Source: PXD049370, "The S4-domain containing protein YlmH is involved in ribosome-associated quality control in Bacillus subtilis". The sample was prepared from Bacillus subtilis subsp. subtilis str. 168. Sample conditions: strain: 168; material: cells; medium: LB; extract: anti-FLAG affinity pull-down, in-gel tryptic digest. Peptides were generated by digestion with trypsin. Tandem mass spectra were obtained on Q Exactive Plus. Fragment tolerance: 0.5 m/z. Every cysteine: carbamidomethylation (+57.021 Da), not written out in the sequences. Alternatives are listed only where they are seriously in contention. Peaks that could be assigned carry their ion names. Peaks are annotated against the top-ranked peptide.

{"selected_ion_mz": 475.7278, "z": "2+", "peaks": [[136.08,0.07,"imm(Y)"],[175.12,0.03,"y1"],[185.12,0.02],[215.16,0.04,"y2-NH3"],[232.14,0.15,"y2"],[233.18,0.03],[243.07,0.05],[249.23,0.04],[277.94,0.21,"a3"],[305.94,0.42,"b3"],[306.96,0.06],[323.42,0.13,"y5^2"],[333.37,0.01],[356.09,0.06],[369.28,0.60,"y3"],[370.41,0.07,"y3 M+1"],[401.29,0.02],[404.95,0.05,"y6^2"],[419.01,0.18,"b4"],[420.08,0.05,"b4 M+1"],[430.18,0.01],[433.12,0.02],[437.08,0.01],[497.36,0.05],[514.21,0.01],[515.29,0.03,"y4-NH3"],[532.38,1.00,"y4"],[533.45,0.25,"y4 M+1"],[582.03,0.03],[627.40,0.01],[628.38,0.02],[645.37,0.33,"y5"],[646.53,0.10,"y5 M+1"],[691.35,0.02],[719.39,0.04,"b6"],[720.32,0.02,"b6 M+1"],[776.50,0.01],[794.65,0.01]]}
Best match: (fo)-GGYLYHGR
Reliability: 90%
Competing matches: nothing close
Mods: formylation on the N-terminus
Calculated mass: 949.4406 Da
Precursor error: +0.5 ppm
Explained intensity: 88%
Bond coverage: 6 of 7
Source protein: Large ribosomal subunit protein uL18 (rplR, P46899)
Protein positions: 98-105
Protein's organism: Bacillus subtilis
Residues the ladder does not order: G1-G2